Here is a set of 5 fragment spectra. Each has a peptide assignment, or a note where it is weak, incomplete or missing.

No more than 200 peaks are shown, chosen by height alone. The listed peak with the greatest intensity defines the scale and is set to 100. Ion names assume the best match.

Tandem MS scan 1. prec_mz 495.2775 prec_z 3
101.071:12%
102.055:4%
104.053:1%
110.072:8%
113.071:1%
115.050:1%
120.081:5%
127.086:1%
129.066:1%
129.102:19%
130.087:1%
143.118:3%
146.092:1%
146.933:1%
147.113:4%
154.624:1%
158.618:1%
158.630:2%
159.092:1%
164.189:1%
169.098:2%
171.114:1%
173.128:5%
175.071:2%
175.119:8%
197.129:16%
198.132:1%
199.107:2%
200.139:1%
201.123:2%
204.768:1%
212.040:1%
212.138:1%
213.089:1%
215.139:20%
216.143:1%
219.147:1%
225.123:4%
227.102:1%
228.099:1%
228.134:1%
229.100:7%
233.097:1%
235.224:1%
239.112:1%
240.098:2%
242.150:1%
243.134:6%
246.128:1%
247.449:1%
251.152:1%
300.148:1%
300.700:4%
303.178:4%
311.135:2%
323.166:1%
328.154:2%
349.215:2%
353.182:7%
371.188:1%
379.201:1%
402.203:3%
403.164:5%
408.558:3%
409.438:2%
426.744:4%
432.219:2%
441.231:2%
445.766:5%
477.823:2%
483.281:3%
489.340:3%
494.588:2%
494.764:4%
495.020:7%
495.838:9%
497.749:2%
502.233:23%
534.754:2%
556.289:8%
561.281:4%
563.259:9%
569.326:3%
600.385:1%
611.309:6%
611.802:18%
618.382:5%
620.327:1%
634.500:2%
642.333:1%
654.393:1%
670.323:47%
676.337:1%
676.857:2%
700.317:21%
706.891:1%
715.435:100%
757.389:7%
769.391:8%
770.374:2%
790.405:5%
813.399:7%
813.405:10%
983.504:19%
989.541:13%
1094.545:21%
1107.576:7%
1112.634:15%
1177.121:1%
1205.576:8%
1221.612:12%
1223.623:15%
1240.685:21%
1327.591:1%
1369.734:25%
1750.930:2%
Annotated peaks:
imm Q 101.071
imm E 102.055
imm H 110.072
imm F 120.081
y1+ 175.119
a2+ 215.139
a2+ iso1 216.143
b2-H2O+ 225.123
b2+ 243.134
y5++ 300.700
y6-H2O++ 349.215
b3-H2O+ 353.182
b3+ 371.188
y7++ 426.744
y8++ 483.281
y5+ 600.385
y11-NH3++ 676.857
y9+ 1112.634
y10+ 1240.685
y11+ 1369.734
Sequences that fit:
  IEQFIHDVGLRR picked at isotope +1 0.99

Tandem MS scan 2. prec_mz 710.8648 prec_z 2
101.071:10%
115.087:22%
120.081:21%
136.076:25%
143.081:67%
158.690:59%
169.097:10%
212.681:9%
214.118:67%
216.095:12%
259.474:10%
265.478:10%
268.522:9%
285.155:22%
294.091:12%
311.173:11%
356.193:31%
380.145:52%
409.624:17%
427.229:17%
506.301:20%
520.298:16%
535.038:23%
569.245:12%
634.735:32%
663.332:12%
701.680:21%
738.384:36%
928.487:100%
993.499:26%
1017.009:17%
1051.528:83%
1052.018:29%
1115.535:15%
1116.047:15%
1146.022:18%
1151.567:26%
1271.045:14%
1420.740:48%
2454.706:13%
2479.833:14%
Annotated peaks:
a2+ 115.087
b2+ 143.081
b3+ 214.118
b4+ 285.155
b5+ 356.193
b6+ 427.229
y6+ 663.332
y9+ 993.499
Sequences that fit:
  AAAAAAAKMDGKESK picked at isotope +1 0.70
  another sequence or form 0.30

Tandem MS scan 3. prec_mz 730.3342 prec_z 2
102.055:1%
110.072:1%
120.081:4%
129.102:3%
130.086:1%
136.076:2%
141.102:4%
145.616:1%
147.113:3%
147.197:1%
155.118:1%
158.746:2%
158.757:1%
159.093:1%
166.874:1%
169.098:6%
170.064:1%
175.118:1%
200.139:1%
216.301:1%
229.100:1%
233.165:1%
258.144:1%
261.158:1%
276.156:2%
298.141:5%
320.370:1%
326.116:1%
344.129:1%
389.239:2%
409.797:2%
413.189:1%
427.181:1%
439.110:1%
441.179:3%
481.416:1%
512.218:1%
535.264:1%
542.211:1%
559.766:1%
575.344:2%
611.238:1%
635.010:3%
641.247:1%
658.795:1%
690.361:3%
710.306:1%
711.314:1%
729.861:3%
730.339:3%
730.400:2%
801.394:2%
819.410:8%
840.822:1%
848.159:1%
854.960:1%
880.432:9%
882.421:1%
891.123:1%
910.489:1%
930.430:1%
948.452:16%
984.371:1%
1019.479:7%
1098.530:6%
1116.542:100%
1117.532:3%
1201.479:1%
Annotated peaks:
imm E 102.055
y1-H2O+ 129.102
y1-NH3+ 130.086
internal-PA-CO 141.102
y1+ 147.113
internal-PA 169.098
y2-H2O+ 258.144
y2+ 276.156
internal-PAE 298.141
b3-H2O+ 326.116
b3+ 344.129
y3+ 389.239
a4+ 413.189
internal-PAEE 427.181
b4+ 441.179
b5+ 512.218
internal-PAEED 542.211
y5+ 575.344
y6+ 690.361
precursor++ 730.339
y7-H2O+ 801.394
y7+ 819.410
y8+ 948.452
y10-H2O+ 1098.530
y10+ 1116.542
Sequences that fit:
  C[Pyro-carbamidomethyl]SLPAEEDSVLEK 0.70
  another sequence or form 0.30

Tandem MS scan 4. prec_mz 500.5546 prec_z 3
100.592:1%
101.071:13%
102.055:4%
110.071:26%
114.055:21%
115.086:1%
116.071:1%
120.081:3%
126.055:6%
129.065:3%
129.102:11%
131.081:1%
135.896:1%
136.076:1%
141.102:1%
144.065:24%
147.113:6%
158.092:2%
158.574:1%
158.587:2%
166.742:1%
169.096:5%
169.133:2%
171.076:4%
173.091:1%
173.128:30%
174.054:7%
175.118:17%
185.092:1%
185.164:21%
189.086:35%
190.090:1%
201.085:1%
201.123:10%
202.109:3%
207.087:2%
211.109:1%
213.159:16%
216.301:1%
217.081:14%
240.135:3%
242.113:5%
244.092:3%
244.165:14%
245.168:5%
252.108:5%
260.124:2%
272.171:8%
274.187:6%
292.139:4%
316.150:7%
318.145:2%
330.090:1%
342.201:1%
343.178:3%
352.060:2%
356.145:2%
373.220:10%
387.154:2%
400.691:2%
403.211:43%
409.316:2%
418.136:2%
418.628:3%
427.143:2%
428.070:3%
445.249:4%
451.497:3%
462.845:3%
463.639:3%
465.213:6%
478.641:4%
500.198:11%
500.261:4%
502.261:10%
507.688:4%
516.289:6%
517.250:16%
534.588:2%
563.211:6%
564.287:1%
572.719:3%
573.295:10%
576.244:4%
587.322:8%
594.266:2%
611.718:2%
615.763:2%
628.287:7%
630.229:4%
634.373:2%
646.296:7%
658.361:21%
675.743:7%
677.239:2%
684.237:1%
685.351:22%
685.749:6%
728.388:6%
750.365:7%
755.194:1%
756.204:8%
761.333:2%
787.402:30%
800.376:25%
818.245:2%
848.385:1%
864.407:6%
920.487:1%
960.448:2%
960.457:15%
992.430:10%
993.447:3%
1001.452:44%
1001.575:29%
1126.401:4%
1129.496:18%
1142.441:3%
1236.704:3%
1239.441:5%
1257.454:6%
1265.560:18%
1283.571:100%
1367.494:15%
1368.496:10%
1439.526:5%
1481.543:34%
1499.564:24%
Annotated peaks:
imm E 102.055
imm H 110.071
y1-NH3+ 158.092
y1+ 175.118
a2+ 189.086
a2+ iso1 190.090
b2+ 217.081
internal-GHG 252.108
y2+ 272.171
internal-PGH 292.139
y3+ 373.220
y4+ 502.261
y5+ 573.295
y7+ 848.385
y9+ 992.430
y10+ 1129.496
y12-H2O+ 1265.560
y12+ 1283.571
Sequences that fit:
  DTPGHGSGW[Dioxidation]AETPR 0.80
  another sequence or form 0.20

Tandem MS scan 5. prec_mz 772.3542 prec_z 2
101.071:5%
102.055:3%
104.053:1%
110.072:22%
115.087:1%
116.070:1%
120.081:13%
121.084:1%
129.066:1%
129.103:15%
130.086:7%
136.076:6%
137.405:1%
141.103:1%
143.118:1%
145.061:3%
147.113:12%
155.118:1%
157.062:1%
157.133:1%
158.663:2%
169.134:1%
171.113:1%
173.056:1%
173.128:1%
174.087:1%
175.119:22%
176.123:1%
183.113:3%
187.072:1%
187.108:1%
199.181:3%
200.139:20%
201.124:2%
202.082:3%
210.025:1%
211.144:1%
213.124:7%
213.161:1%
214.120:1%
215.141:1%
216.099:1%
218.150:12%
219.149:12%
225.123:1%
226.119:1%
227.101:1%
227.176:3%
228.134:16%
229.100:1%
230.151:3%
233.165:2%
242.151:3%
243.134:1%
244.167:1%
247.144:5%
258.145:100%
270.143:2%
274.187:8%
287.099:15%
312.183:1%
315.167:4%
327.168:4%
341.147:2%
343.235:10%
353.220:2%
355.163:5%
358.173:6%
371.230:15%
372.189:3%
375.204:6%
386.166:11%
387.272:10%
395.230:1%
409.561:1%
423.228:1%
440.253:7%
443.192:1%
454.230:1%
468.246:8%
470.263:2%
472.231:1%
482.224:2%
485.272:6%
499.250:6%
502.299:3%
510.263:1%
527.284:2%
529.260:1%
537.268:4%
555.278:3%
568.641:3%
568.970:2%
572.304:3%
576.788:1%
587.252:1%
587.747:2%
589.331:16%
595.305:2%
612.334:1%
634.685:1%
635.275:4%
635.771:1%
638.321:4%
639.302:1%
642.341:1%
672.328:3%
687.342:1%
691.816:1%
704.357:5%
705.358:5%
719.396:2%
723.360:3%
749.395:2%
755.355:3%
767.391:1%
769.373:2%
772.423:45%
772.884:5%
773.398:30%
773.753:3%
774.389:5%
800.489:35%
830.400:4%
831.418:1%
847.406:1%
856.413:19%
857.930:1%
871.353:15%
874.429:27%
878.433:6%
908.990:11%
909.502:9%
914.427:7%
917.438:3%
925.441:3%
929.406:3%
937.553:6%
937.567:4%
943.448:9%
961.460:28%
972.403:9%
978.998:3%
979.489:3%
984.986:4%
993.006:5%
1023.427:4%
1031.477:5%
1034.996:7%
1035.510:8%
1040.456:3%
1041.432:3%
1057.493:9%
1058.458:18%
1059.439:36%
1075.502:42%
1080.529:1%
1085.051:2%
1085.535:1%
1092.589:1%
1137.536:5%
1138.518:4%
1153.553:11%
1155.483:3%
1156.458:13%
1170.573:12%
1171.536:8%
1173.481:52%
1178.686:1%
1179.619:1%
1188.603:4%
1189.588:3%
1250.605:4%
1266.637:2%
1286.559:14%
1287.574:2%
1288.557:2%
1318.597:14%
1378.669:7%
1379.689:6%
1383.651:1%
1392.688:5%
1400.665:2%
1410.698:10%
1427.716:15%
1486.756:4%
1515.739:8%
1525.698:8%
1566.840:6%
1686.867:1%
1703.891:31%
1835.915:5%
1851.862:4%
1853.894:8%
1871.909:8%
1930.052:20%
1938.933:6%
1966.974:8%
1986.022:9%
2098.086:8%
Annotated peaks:
internal-GL-CO 143.118
b2+ 145.061
internal-GL 171.113
internal-NS-CO 174.087
y1+ 175.119
y1+ iso1 176.123
internal-LL-CO 199.181
internal-LN-CO 200.139
internal-NS 202.082
internal-LV 213.161
internal-LL 227.176
internal-LN 228.134
a3+ 230.151
b3+ 258.145
y2+ 274.187
internal-LNS 315.167
a4+ 343.235
b4-H2O+ 353.220
b4+ 371.230
y3+ 387.272
b5-NH3+ 468.246
b5+ 485.272
y4+ 502.299
b6-NH3+ 555.278
b6+ 572.304
y5+ 589.331
y11-NH3++ 635.275
y12-NH3++ 691.816
y6+ 704.357
precursor-H3PO4++ 723.360
y7+ 871.353
y8-H3PO4+ 874.429
y9-H3PO4+ 961.460
y8+ 972.403
y9-H2O+ 1041.432
y9+ 1059.439
y10-H3PO4+ 1075.502
y10-NH3+ 1156.458
y10+ 1173.481
y11+ 1286.559
Sequences that fit:
  SGLLNSTS[Phospho]DSDLVR 0.98

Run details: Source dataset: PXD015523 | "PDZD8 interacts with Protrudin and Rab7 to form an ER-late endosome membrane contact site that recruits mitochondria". The sample originates from Homo sapiens. DSP-crosslinked HCT116 lysates; antibody pull-down on protein G magnetic beads, on-column trypsin digestion, C18 StageTips; 50 cm PepMap column, 140 min gradient, Q Exactive Plus, data-dependent top-10 HCD; MaxQuant/Andromeda peak lists. For digestion, trypsin was used. Source instrument: Q Exactive Plus. The peak lists were processed by MaxQuant, which moves fragments of known charge to their 1+ m/z.